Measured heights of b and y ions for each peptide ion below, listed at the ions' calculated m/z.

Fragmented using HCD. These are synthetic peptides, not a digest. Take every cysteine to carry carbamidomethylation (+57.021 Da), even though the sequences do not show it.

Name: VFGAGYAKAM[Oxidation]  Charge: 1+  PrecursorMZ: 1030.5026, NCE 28
166.05; 0.06 "y1"
237.09; 0.09 "y2"
365.19; 0.79 "y3"
432.22; 0.06 "b5"
436.22; 0.54 "y4"
595.29; 0.27 "b6"
599.29; 0.12 "y5"
656.31; 0.24 "y6"
666.32; 0.38 "b7"
727.34; 0.09 "y7"
784.37; 0.31 "y8"
794.42; 0.34 "b8"
865.46; 1.00 "b9"
931.43; 0.09 "y9"

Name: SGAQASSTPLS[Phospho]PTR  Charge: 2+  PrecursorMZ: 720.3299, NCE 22
145.06; 0.02 "b2"
175.12; 0.04 "y1"
216.10; 0.09 "b3"
344.16; 0.32 "b4"
373.22; 0.18 "y3"
415.19; 0.46 "b5"
502.23; 0.24 "b6"
540.22; 0.13 "y4"
589.26; 0.12 "b7"
612.78; 0.20 "y11²⁺"
648.30; 0.09 "y12²⁺"
676.81; 0.01 "y13²⁺"
690.31; 0.30 "b8"
750.35; 1.00 "y6"
851.40; 0.31 "y7"
900.44; 0.06 "b10"
938.43; 0.39 "y8"
1025.47; 0.72 "y9"
1096.50; 0.44 "y10"

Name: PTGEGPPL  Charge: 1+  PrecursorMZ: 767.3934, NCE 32
199.11; 0.06 "b2"
229.15; 0.23 "y2"
256.13; 0.05 "b3"
326.21; 1.00 "y3"
383.23; 0.21 "y4"
385.17; 0.16 "b4"
442.19; 0.10 "b5"
512.27; 0.02 "y5"
539.25; 0.13 "b6"
569.29; 0.04 "y6"
636.30; 0.04 "b7"
670.34; 0.04 "y7"

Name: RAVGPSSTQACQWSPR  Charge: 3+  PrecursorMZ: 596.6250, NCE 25
175.12; 0.10 "y1"
272.17; 0.59 "y2"
284.66; 0.04 "b6²⁺"
327.21; 0.12 "b3"
337.17; 0.03 "y5²⁺"
359.20; 0.86 "y3"
378.70; 0.03 "b8²⁺"
384.24; 0.15 "b4"
417.19; 0.23 "y6²⁺"
442.73; 0.16 "b9²⁺"
452.71; 0.13 "y7²⁺"
478.25; 0.52 "b10²⁺"
516.74; 0.12 "y8²⁺"
545.28; 0.68 "y4"
558.27; 0.15 "b11²⁺"
567.26; 0.12 "y9²⁺"
568.32; 0.29 "b6"
622.30; 0.21 "b12²⁺"
655.35; 0.39 "b7"
673.34; 0.49 "y5"
715.34; 0.35 "b13²⁺"
756.40; 0.30 "b8"
758.85; 0.16 "b14²⁺"
833.37; 0.88 "y6"
884.46; 0.33 "b9"
904.41; 1.00 "y7"
955.50; 0.33 "b10"
1032.47; 0.28 "y8"
1115.53; 0.04 "b11"
1243.58; 0.09 "b12"